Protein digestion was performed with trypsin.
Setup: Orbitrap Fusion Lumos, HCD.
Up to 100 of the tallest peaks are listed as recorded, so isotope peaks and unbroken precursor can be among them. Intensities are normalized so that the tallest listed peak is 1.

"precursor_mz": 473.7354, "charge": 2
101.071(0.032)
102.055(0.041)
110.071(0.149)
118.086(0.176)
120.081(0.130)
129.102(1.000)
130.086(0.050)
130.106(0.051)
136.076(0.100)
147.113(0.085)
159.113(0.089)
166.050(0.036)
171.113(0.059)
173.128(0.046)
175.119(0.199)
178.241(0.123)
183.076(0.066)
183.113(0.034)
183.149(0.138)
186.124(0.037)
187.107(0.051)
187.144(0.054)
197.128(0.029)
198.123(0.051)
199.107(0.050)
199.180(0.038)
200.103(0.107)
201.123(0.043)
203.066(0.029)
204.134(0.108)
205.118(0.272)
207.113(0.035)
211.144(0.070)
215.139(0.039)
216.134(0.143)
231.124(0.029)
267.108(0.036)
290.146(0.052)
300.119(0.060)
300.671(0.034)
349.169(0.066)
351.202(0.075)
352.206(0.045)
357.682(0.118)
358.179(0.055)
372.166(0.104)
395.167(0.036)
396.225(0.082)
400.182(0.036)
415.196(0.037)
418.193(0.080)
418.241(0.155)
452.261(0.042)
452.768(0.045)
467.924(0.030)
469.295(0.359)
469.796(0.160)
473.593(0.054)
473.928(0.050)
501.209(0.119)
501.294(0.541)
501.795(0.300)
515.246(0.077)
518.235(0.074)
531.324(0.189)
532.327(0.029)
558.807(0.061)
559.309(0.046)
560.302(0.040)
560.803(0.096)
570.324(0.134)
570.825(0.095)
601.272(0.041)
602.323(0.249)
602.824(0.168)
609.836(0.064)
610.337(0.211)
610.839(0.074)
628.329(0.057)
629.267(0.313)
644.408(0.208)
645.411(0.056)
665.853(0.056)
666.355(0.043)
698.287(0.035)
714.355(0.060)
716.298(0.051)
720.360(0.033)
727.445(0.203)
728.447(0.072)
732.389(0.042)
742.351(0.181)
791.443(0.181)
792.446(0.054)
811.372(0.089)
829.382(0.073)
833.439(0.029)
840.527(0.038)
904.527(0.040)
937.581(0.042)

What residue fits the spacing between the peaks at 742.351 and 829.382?
gap=87.031; residue=serine (S); residue mass=87.032

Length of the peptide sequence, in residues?
8 residues in total.

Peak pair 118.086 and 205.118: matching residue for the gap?
The gap comes to 87.032. The residue that fits is serine (S), residue mass 87.032.

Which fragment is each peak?
118.086	y1 +V
205.118	y2 +S
372.166	b3 +AYH
501.209	b4 +E
629.267	b5 +Q
742.351	b6 +L
829.382	b7 +S
415.196	b7++
187.107	y2-H2O
811.372	b7-H2O
207.113	a2
601.272	a5
714.355	a6
101.071	Q immonium
102.055	E immonium
110.071	H immonium
136.076	Y immonium

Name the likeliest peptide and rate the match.
AYHEQLSV, 95%

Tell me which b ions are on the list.
b3, b4, b5, b6 and b7.

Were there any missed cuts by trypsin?
None present.